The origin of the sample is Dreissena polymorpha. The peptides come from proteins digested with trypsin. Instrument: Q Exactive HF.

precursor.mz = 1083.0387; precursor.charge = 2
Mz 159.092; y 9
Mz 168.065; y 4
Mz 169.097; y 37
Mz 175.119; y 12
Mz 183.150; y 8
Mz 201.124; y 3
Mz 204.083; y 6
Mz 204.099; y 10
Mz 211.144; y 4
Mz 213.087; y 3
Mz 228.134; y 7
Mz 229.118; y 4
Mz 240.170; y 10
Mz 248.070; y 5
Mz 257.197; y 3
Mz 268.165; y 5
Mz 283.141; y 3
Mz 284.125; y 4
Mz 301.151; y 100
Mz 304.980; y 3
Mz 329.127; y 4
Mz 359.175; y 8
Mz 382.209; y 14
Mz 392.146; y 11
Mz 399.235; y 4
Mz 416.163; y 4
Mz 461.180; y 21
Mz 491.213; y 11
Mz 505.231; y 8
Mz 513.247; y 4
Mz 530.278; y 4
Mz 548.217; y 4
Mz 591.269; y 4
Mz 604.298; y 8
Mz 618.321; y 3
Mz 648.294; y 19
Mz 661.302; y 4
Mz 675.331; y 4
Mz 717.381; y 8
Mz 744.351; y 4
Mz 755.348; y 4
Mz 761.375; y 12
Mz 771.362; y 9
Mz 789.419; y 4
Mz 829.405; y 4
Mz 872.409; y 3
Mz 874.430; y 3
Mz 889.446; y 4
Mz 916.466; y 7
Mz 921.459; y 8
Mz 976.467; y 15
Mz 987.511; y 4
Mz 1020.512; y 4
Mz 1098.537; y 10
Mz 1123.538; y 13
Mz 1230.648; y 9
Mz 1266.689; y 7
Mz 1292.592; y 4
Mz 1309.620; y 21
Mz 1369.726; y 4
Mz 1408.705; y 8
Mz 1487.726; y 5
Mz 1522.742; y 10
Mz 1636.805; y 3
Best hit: K[+43.0058]INMLNVWFSQIGNSDQK
Posterior probability: 0.90
PTMs: carbamylation on K1; Elemental formula: C95H149N27O29S; Calculated monoisotopic mass: 2164.0735 Da; Error: -4.9 ppm; Matched intensity: 30%; Bond coverage: 11 of 17; Residues the ladder does not order: K1-N3, N14-K18
Fragment assignments: y5 (591.269), y6 (648.294), y7 (761.375), y8 (889.446), y9 (976.467), y10 (1123.538), y11 (1309.620), y12 (1408.705), y13 (1522.742), b3 (399.235), b4 (530.278), y7-NH3 (744.351), y8-NH3 (872.409), y11-NH3 (1292.592), b2-NH3 (268.165), b3-NH3 (382.209), b4-NH3 (513.247), a2 (257.197), int. INM (359.175), Imm-W (159.092)